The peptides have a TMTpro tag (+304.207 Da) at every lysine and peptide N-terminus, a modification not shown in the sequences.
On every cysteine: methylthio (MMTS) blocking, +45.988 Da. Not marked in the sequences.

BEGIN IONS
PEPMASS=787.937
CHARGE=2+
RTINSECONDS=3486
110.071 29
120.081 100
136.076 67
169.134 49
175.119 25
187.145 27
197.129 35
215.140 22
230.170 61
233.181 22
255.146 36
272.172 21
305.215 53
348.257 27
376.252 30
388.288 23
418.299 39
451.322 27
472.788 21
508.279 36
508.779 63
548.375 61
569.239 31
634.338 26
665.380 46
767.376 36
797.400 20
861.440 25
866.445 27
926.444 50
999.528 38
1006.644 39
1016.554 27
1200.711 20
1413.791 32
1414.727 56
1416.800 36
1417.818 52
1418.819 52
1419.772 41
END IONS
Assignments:
175.119,y1
272.172,y2
1006.644,y10
569.239,b2
767.376,b4
866.445,b5
255.146,y2-NH3
305.215,tag ion
Peptide matches:
1. CDVVVIPAGVPR, 85%
2. something unlisted, 15%
Mods: only the fixed ones | Elemental formula: C63[13C]7H120N16[15N]2O18S2 | Calculated mass: 1573.8645 Da | Bonds covered: 5 of 11 | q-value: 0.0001 | Protein match: Malate dehydrogenase, mitochondrial (MDH2, P40926) | Position in protein: 93-104 | Taxon: Homo sapiens

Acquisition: The sample comes from Homo sapiens. The sample: strain: LNCaP; material: nuclear lysate. Digestion: trypsin. Instrument = Orbitrap Exploris 480; fragmentation = HCD.